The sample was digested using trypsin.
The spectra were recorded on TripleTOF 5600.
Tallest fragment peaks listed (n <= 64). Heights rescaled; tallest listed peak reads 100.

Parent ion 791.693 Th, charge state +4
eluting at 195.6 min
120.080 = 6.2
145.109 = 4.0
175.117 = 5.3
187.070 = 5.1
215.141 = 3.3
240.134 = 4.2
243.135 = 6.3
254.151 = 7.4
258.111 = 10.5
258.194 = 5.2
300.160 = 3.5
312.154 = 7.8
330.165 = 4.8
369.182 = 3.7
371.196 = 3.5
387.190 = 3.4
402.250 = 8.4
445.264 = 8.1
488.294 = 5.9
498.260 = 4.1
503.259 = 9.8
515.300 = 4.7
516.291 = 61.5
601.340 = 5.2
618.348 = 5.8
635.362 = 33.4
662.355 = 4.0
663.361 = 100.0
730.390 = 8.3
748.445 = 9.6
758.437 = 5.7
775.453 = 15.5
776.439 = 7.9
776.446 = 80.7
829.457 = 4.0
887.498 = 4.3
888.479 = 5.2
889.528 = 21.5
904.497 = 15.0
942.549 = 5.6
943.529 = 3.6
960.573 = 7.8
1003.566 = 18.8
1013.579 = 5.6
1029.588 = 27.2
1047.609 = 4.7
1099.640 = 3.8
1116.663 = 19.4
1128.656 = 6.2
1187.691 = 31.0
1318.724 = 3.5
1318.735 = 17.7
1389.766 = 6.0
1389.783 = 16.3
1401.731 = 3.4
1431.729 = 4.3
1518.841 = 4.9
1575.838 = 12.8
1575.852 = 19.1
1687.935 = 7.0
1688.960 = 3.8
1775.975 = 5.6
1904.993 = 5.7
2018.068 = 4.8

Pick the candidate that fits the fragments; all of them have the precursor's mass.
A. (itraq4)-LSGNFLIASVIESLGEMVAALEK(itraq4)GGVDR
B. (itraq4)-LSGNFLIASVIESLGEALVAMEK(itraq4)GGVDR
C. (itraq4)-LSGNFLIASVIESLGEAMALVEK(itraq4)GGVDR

Pick C, (itraq4)-LSGNFLIASVIESLGEAMALVEK(itraq4)GGVDR. Matched b and y ions stand at 18 for A, 19 for B and 22 for C.

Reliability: 99%
Peak identities: imm F at 120.080 | whole tag at 145.109 | y1 at 175.117 | int IE-CO at 215.141 | int IE at 243.135 | int GEA at 258.111 | b1 at 258.194 | int IES-H2O at 312.154 | int IES at 330.165 | int LGEA at 371.196 | int ESLG at 387.190 | b3 at 402.250 | a4 at 488.294 | y5 at 503.259 | b4 at 516.291 | a5 at 635.362 | b5 at 663.361 | a6 at 748.445 | b6-H2O at 758.437 | y6 at 775.453 | b6 at 776.439 | y16 2+ at 888.479 | b7 at 889.528 | y7 at 904.497 | b8-H2O at 942.549 | b8-NH3 at 943.529 | b8 at 960.573 | y8 at 1003.566 | b9-H2O at 1029.588 | b9 at 1047.609 | y9-NH3 at 1099.640 | y9 at 1116.663 | b10-H2O at 1128.656 | y10 at 1187.691 | y11 at 1318.724 | y12 at 1389.766 | y26-NH3 2+ at 1401.731 | y14 at 1575.838 | y16 at 1775.975 | y17 at 1904.993 | y18 at 2018.068